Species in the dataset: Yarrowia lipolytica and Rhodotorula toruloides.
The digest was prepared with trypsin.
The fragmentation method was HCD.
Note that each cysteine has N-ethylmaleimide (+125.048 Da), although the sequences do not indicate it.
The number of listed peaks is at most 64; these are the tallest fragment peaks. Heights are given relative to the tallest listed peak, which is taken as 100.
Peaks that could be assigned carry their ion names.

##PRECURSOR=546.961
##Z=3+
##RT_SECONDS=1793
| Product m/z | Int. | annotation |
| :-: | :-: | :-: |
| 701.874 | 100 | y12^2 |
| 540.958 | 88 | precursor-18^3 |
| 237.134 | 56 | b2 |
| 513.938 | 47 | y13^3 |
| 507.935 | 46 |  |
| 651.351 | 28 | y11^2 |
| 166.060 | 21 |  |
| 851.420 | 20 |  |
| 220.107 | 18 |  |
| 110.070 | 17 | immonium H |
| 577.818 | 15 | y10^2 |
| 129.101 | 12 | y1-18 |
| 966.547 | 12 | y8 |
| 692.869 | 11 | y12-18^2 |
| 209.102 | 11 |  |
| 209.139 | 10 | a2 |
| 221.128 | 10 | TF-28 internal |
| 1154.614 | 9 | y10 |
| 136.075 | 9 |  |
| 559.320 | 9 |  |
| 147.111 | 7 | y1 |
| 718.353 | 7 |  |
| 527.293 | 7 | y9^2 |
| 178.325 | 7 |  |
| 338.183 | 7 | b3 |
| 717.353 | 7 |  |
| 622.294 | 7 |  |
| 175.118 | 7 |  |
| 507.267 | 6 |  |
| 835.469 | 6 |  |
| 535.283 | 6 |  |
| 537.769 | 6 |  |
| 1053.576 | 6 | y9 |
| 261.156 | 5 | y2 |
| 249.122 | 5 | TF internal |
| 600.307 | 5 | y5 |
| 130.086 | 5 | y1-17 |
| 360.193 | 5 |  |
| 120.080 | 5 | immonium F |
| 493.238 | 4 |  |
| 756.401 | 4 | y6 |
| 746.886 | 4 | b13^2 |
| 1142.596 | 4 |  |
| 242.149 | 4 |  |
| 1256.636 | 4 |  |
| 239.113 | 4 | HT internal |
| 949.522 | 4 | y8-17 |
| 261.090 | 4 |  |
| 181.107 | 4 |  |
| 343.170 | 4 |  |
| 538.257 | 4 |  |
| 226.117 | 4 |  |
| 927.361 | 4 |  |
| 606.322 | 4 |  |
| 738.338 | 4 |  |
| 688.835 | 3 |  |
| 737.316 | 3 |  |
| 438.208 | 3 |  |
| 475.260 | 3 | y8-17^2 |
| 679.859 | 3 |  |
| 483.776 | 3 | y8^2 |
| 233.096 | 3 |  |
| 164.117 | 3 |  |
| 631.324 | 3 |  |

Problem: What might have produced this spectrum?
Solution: VHTFTSPLRPNQNK, confident, 99%